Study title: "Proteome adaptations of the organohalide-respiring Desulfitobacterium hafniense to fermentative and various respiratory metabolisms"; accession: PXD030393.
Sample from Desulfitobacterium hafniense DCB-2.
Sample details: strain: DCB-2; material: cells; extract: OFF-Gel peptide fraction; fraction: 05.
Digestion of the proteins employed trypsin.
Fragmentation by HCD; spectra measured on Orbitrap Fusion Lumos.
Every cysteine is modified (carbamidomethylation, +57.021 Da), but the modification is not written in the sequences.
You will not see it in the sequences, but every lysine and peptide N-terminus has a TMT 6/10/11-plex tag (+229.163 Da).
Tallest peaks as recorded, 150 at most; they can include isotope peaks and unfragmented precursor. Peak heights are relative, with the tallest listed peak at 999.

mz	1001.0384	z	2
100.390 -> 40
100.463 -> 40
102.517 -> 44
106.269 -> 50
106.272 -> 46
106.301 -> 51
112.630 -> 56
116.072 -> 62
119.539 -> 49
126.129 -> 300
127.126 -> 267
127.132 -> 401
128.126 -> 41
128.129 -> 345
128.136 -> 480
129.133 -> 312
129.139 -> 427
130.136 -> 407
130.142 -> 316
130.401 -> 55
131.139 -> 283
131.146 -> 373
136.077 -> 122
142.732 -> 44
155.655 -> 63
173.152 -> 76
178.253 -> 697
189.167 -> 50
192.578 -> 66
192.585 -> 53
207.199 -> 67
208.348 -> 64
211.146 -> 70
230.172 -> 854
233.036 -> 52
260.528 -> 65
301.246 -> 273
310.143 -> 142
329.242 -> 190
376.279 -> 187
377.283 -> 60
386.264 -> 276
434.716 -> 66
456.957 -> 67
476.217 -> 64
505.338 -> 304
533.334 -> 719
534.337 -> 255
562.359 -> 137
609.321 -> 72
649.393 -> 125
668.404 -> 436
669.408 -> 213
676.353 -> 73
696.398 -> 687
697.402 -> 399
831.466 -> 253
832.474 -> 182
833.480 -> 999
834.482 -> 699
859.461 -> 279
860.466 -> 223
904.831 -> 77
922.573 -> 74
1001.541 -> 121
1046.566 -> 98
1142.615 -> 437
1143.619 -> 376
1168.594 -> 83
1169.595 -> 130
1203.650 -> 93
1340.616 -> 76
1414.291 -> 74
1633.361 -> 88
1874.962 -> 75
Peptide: VGFYYPPDPSSWK
Confidence in the match: near certain
Mods: only the fixed ones
Monoisotopic mass: 2000.0449 Da
Explained intensity: 81%
Bonds covered: 9 of 12
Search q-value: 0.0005
Observed mass: 2000.062 Da
Residues whose order the peaks leave open: P6-D8, P9-S10
Peak identities: 376.279 = y_1; 562.359 = y_2; 649.393 = y_3; 833.480 = y_5; 1142.615 = y_8; 329.242 = b_1; 386.264 = b_2; 533.334 = b_3; 696.398 = b_4; 859.461 = b_5; 1168.594 = b_8; 301.246 = a_1; 505.338 = a_3; 668.404 = a_4; 831.466 = a_5; 310.143 = int(PPD); 136.077 = imm Y; 230.172 = cleaved tag; 126.129 = reporter ion; 127.126 = reporter ion; 127.132 = reporter ion; 128.126 = reporter ion; 128.129 = reporter ion; 128.136 = reporter ion; 129.133 = reporter ion; 129.139 = reporter ion; 130.136 = reporter ion; 130.142 = reporter ion; 131.139 = reporter ion; 131.146 = reporter ion; 377.283 = y_1 iso1; 534.337 = b_3 iso1; 669.408 = a_4 iso1; 697.402 = b_4 iso1; 832.474 = a_5 iso1; 834.482 = y_5 iso1; 860.466 = b_5 iso1; 1143.619 = y_8 iso1